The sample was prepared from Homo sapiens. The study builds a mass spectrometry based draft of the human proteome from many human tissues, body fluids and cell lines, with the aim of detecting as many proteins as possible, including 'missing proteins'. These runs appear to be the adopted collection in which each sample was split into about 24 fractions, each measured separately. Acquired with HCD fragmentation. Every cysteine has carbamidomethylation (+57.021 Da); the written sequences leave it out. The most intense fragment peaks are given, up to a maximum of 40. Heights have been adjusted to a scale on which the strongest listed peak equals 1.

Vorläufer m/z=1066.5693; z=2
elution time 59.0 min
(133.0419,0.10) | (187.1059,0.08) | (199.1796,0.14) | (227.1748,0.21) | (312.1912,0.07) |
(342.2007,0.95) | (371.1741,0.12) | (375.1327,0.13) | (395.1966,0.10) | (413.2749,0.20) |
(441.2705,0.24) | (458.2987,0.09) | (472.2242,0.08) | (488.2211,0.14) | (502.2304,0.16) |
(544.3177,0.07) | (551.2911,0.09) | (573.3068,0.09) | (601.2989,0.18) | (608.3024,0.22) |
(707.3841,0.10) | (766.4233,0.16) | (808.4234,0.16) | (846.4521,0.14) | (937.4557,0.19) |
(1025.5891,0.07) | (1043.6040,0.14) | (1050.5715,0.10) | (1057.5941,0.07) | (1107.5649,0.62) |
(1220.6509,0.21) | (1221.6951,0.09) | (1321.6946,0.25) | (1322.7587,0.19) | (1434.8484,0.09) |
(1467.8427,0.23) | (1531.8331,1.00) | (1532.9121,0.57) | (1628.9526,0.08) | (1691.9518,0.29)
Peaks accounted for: y3 = 395.20, y5 = 551.29, y6 = 608.30, y7 = 707.38, y8 = 808.42, y9 = 937.46, y11 = 1107.56, y12 = 1220.65, y13 = 1321.69, y15 = 1531.83, y15^2 = 766.42, y16^2 = 846.45, b2 = 227.17, b3 = 342.20, b4 = 441.27, b5 = 601.30, y15-CH4SO = 1467.84, a2 = 199.18, a4 = 413.27, a5 = 573.31, internal-PLT = 312.19, internal-CPL = 371.17, internal-DVC = 375.13, internal-CPLT = 472.22, immonium C(cam) = 133.04
Peptide call: LLDVCPLTLGIETVGGVM(ox)TK, secure
Modified residues: oxidation on M18 | Formula: C93H162N22O30S2 | Bonds covered: 13 of 19 | Source protein: Endoplasmic reticulum chaperone BiP (HSPA5, P11021) | Measured neutral mass: 2131.124 Da